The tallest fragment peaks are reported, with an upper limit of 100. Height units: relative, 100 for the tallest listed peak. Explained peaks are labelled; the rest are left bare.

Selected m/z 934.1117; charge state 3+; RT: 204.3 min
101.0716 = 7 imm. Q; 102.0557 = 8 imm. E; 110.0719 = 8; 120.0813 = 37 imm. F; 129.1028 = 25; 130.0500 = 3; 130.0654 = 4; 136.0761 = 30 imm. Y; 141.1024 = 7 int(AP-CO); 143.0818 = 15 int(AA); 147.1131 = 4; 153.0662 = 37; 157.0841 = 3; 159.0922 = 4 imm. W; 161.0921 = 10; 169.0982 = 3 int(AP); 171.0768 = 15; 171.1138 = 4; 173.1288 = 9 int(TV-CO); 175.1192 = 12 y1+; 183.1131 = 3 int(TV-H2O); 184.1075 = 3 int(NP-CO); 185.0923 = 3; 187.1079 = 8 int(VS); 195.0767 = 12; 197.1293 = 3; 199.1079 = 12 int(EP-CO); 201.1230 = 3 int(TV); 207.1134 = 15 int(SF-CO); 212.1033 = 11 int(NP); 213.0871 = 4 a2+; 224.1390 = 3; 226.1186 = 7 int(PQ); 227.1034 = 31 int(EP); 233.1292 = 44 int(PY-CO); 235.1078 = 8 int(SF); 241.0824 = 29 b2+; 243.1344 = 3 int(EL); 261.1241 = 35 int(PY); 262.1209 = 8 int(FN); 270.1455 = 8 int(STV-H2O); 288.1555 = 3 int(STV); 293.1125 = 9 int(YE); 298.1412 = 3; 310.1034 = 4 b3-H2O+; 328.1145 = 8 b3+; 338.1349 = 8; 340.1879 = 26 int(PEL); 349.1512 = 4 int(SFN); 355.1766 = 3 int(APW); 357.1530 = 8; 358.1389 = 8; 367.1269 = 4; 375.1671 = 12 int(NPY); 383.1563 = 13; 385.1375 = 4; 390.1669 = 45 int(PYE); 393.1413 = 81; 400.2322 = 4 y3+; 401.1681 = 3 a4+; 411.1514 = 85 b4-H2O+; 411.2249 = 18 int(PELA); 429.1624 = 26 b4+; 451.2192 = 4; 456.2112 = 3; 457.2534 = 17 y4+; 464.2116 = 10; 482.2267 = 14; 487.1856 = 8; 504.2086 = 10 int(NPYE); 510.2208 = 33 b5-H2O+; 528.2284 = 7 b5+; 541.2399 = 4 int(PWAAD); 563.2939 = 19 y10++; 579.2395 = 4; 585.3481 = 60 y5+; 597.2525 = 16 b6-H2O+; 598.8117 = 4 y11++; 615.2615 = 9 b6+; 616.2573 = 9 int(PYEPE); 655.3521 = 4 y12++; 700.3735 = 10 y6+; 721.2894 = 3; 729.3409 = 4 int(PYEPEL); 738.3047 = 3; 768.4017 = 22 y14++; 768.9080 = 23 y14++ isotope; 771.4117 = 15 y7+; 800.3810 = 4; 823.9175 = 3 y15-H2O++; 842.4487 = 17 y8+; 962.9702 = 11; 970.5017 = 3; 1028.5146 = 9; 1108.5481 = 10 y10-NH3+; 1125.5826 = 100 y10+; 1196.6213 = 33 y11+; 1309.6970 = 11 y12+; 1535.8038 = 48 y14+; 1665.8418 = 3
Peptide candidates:
1. (pyro)-QESTVSFNPYEPELAPWAADKGPQR, 99%
Modified residues: cyclisation to pyroglutamate on the N-terminus
Chemical formula: C126H182N32O41
Theoretical neutral mass: 2799.3140 Da
Matched intensity: 76%
Bonds covered: 16 of 24
Species: Homo sapiens
Observed mass: 2799.313 Da
Residues the ladder does not order: Q1-E2, F7-E11, P12-E13, P16-W17, P23-Q24

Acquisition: Sampled organism(s): Homo sapiens. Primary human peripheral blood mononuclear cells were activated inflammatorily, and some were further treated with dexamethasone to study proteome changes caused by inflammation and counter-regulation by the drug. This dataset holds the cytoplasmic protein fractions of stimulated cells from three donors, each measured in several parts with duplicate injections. Proteolysis: trypsin. The spectra were recorded with HCD fragmentation.